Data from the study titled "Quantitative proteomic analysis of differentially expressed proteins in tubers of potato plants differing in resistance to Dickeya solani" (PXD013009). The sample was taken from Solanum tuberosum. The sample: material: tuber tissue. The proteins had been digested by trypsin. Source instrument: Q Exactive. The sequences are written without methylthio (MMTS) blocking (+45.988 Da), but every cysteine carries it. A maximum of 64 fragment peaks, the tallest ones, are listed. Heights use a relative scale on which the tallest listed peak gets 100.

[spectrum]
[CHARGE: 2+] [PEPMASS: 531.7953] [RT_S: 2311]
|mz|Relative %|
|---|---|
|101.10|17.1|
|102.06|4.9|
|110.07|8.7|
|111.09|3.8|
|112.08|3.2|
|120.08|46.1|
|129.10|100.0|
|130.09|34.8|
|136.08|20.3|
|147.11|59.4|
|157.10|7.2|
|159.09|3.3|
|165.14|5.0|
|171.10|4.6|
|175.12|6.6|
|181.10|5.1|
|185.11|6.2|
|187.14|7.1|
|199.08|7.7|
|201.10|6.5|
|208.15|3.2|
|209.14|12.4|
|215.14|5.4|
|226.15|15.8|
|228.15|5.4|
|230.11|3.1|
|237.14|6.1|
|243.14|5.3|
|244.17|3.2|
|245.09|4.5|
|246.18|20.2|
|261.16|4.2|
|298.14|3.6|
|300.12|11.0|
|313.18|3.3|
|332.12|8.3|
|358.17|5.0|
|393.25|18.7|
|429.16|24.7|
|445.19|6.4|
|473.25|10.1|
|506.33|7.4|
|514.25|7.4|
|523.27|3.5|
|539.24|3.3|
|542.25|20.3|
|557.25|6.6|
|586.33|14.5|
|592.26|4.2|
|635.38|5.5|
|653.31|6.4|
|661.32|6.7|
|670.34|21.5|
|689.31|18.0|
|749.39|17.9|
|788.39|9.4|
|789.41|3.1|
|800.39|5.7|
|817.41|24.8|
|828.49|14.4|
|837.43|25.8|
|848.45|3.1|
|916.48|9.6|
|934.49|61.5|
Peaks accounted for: 147.11 = y1 +K, 246.18 = y2 +V, 393.25 = y3 +F, 506.33 = y4 +I, 635.38 = y5 +E, 837.43 = y7 +SD, 934.49 = y8 +P, 313.18 = b3 +KPS, 557.25 = b5 +DE, 670.34 = b6 +I, 817.41 = b7 +F, 916.48 = b8 +V, 129.10 = y1-H2O, 130.09 = y1-NH3, 208.15 = b2-H2O, 539.24 = b5-H2O, 653.31 = b6-NH3, 800.39 = b7-NH3, 789.41 = a7, 523.27 = precursor-NH3++, 261.16 = int. IF, 300.12 = int. PSD, 429.16 = int. PSDE, 445.19 = int. SDEI, 542.25 = int. PSDEI, 689.31 = int. PSDEIF, 120.08 = immonium F
Best match: KPSDEIFVK
ID confidence: 0.99
Mods: none; Chemical formula: C49H79N11O15; Mass error: +0.3 ppm; Intensity explained: 66%; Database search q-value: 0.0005; Measured neutral mass: 1061.576 Da; Order taken from the database: none